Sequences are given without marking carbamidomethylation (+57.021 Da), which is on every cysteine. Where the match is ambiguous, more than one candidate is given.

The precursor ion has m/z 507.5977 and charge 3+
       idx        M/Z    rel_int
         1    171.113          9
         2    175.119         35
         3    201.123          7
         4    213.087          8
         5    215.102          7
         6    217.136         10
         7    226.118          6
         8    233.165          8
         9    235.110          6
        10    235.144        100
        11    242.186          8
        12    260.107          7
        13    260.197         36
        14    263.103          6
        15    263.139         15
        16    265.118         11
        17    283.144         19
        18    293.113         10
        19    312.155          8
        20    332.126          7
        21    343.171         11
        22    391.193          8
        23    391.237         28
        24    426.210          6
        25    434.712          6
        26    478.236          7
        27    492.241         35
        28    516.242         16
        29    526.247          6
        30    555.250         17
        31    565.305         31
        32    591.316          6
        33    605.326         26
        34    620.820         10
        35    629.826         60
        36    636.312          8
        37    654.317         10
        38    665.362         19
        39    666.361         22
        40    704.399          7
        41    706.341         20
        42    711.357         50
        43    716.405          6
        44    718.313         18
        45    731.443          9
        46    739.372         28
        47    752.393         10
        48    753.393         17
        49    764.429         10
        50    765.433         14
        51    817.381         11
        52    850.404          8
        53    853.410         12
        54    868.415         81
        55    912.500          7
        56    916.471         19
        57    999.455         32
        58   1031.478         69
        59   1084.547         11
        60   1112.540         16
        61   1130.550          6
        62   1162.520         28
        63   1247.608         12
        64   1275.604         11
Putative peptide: VYEGRPDVVDMLK
Estimated probability: 0.75
Not ruled out: VYEGRPDVDVMLK (0.25)
The order of two neighbouring residues is in doubt.
Neutral mass: 1519.771 Da
Marked peaks for the first candidate: 235.144 (a2+), 242.186 (y2-H2O+), 260.197 (y2+), 263.139 (b2+), 312.155 (internal-PDV), 343.171 (b6-NH3++), 391.237 (y3+), 426.210 (internal-GRPD), 526.247 (internal-PDVVD), 565.305 (y10++), 605.326 (y5+), 620.820 (y11-H2O++), 629.826 (y11++), 704.399 (y6+), 711.357 (y12++), 817.381 (b7+), 1112.540 (b10-H2O+), 1130.550 (b10+)

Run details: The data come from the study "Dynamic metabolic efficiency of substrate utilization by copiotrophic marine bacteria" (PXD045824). The study's record names Alteromonas macleodii and Ruegeria pomeroyi DSS-3. Recorded for this sample: strain: DSS-3; material: cells; medium: glucose + acetate. Protease used: trypsin. Measured on Orbitrap Fusion.